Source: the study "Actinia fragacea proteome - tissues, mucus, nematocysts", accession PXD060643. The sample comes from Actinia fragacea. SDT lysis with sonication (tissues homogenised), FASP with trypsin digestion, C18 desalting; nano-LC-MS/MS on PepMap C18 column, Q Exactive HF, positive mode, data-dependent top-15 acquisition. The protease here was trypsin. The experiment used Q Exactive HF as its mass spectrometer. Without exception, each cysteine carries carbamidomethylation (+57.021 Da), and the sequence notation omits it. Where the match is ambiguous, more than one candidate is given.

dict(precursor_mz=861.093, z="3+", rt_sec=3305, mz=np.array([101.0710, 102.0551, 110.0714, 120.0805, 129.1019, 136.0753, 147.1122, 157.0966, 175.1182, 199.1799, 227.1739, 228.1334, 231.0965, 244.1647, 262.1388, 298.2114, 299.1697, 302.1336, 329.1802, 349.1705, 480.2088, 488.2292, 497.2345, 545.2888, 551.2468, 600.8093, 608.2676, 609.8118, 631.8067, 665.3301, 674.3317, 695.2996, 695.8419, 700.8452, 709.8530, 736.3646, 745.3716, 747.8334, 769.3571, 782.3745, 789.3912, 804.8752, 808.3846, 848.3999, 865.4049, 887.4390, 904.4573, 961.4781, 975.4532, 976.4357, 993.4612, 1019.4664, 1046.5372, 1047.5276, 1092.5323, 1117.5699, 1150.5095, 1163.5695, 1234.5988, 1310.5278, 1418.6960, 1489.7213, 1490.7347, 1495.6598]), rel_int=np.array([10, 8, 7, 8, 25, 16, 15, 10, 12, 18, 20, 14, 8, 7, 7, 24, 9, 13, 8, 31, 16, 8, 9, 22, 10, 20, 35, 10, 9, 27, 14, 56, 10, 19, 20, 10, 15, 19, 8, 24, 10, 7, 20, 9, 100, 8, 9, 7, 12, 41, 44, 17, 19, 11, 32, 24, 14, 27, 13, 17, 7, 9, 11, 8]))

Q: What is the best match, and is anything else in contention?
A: GVATNPHVQAAATEAAVQGISGAMSDK
Est. probability: 99%

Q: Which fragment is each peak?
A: {"imm Q": 101.07, "imm E": 102.06, "imm H": 110.07, "a2": 129.10, "y1": 147.11, "b2": 157.10, "b3": 228.13, "internal-TE": 231.10, "y2": 262.14, "internal-VQA": 299.17, "internal-ATE": 302.13, "b4": 329.18, "y3": 349.17, "y4": 480.21, "y10-H2O++": 488.23, "y10++": 497.23, "y5": 551.25, "b13-H2O++": 600.81, "y6": 608.27, "b13++": 609.81, "b14-H2O++": 665.33, "b14++": 674.33, "y7": 695.30, "b15-H2O++": 700.85, "b15++": 709.85, "b16-H2O++": 736.36, "b16++": 745.37, "y8": 808.38, "y9": 865.40, "b19++": 887.44, "b9": 904.46, "y10-H2O": 975.45, "y10-NH3": 976.44, "y10": 993.46, "b11": 1046.54, "y11": 1092.53, "b12": 1117.57, "y12": 1163.57, "y13": 1234.60, "b15": 1418.70, "b16": 1489.72, "b16 isotope": 1490.73}

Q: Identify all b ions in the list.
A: b2, b3, b4, b9, b11, b12, b13, b14, b15, b16 and b19.

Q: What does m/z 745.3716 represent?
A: You are looking at b16++ at m/z 745.3716, which corresponds to the first 16 residues (GVATNPHVQAAATEAA), charge 2+.

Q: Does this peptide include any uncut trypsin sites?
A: Missed cleavages: none.